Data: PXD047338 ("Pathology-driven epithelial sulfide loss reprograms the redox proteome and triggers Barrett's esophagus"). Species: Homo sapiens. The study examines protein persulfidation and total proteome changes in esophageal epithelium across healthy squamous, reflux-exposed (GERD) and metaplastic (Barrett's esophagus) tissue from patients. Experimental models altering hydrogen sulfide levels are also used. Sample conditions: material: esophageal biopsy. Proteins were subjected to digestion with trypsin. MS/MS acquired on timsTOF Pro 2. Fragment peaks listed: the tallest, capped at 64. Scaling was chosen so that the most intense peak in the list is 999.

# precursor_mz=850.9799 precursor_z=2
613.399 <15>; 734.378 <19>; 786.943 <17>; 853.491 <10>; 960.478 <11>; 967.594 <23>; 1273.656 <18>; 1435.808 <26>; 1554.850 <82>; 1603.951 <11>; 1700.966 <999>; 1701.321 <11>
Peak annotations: 613.399 (y(6)), 967.594 (y(9)), 1435.808 (y(15)), 734.378 (b(9)), 960.478 (b(11)), 1554.850 (b(17)), 1700.966 (parent)
Candidate peptides:
1) PPAPAASAAPEKPLAGKK	fairly high
Monoisotopic mass: 1699.9621 Da
Error: -9.9 ppm
Matched intensity: 95%
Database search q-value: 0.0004
From protein: Histone H1.1 (H1-1, Q02539)
Species: Homo sapiens
Neutral mass: 1699.945 Da
Termini: one end was not made by the enzyme